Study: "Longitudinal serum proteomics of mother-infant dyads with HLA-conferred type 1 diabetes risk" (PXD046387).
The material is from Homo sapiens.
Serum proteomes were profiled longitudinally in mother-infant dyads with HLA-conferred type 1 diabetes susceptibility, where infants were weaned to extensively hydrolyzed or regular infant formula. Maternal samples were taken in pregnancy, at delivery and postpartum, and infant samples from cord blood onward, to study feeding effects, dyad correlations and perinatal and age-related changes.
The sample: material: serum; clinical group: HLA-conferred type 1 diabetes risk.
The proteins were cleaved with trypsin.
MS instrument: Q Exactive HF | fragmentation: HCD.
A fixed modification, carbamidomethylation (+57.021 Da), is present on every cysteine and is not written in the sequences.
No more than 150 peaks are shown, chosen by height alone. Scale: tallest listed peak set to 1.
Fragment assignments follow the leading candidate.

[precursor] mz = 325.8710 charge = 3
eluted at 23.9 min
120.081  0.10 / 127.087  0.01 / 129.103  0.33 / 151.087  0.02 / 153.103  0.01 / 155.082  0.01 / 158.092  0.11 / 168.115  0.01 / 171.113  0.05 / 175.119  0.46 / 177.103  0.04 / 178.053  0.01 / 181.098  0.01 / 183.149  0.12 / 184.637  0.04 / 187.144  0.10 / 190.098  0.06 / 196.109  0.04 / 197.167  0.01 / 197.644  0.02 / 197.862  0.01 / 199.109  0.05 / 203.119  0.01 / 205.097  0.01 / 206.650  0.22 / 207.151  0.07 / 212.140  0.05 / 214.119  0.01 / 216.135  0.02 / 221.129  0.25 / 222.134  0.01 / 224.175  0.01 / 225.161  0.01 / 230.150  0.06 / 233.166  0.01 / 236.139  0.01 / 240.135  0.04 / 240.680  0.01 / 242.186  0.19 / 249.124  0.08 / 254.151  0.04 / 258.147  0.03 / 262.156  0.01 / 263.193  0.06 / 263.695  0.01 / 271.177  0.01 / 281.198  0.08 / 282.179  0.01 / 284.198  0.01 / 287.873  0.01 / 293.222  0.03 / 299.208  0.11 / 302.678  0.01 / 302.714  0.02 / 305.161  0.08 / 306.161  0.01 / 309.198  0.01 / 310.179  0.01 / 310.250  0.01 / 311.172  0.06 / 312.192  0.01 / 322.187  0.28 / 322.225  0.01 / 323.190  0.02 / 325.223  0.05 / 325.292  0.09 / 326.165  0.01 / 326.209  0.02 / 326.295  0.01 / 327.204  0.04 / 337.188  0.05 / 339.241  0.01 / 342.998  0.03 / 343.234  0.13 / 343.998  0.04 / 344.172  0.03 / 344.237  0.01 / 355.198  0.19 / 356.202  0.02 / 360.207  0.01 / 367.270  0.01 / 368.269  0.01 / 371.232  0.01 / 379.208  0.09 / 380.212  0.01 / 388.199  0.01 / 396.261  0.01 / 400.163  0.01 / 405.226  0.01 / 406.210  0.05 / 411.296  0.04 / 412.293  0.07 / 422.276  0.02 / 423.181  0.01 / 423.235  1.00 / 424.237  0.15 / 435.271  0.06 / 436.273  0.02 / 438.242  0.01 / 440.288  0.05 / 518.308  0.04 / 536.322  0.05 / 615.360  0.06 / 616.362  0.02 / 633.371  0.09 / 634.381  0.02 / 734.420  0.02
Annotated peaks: 120.081 immonium F; 158.092 y1-NH3; 171.113 int. TP-CO; 175.119 y1; 181.098 int. TP-H2O; 199.109 int. TP; 212.140 int. KT-H2O; 221.129 int. TF-CO; 222.134 int. TF-CO 13C; 224.175 b2-H2O; 225.161 b2-NH3; 230.150 int. KT; 242.186 b2; 249.124 int. TF; 305.161 y2-NH3; 306.161 y2-NH3 13C; 312.192 int. TPI; 322.187 y2; 323.190 y2 13C; 327.204 int. KTP; 343.234 b3; 344.237 b3 13C; 405.226 y3-H2O; 406.210 y3-NH3; 412.293 a4; 422.276 b4-H2O; 423.235 y3; 424.237 y3 13C; 440.288 b4; 518.308 y4-H2O; 536.322 y4; 615.360 y5-H2O; 616.362 y5-H2O 13C; 633.371 y5; 734.420 y6
Top hit: LKTPITFR [confident, 99%]
PTMs: none | Error: -0.1 ppm | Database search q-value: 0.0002 | From protein: Coagulation factor X (F10, P00742) | Measured neutral mass: 974.591 Da